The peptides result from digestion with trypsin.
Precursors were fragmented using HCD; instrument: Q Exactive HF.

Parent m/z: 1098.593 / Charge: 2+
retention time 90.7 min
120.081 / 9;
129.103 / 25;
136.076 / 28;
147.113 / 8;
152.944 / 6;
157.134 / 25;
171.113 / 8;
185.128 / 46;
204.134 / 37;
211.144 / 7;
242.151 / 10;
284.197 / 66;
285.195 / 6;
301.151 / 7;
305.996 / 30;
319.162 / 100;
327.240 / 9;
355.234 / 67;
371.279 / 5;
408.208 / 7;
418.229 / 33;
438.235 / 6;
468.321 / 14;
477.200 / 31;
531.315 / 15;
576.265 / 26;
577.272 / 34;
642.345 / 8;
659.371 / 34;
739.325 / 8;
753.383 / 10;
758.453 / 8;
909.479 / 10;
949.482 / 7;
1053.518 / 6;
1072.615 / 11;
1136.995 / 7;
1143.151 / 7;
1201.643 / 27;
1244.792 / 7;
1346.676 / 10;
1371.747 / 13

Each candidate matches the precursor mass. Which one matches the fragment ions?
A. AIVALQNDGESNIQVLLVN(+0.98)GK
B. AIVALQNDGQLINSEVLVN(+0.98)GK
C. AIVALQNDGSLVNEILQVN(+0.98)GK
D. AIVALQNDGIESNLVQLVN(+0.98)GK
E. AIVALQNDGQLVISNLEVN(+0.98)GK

Answer: D
Number of matched b and y ions: 10 for A, 10 for B, 10 for C, 12 for D and 9 for E.

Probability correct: 99%
What each peak is: {"y1-H2O": 129.103, "y1": 147.113, "a2": 157.134, "internal VA": 171.113, "b2": 185.128, "y2": 204.134, "internal LQ": 242.151, "b3": 284.197, "y3-H2O": 301.151, "y3": 319.162, "a4": 327.240, "b4": 355.234, "y4": 418.229, "b5": 468.321, "y5": 531.315, "y6-NH3": 642.345, "y6": 659.371, "y11": 1201.643, "y13": 1371.747}